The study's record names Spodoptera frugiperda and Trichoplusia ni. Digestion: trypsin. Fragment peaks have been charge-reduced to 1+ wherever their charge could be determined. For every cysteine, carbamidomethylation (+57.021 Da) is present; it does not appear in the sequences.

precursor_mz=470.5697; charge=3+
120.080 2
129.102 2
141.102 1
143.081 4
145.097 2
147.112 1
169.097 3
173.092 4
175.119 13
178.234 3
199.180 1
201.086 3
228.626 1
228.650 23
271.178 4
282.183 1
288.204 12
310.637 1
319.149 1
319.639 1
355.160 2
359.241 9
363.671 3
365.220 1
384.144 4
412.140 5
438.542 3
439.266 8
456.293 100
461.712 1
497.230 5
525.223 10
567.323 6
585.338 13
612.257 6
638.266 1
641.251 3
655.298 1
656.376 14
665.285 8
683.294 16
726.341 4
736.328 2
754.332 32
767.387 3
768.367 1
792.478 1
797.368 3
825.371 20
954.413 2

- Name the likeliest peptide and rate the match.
  - GGCHISAAAEPALR 0.99

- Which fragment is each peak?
  141.102: PA-CO internal | 143.081: AA internal | 169.097: PA internal | 173.092: AE-CO internal | 175.119: y(1) | 201.086: AE internal | 228.650: y(4)²⁺ | 271.178: y(2)-NH3 | 282.183: PAL internal | 288.204: y(2) | 359.241: y(3) | 384.144: a(4) | 412.140: b(4) | 439.266: y(4)-NH3 | 456.293: y(4) | 497.230: a(5) | 525.223: b(5) | 567.323: y(5)-H2O | 585.338: y(5) | 612.257: b(6) | 655.298: a(7) | 656.376: y(6) | 665.285: b(7)-H2O | 683.294: b(7) | 726.341: a(8) | 736.328: b(8)-H2O | 754.332: b(8) | 825.371: b(9) | 954.413: b(10)

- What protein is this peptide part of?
  Myosin heavy chain 95F isoform X1 (LOC113500466, A0A7E5W9C5, Trichoplusia ni), residues 361 to 374.

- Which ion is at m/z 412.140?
  What appears at m/z 412.140 is b(4), namely the first 4 residues (GGCH), charge 1+.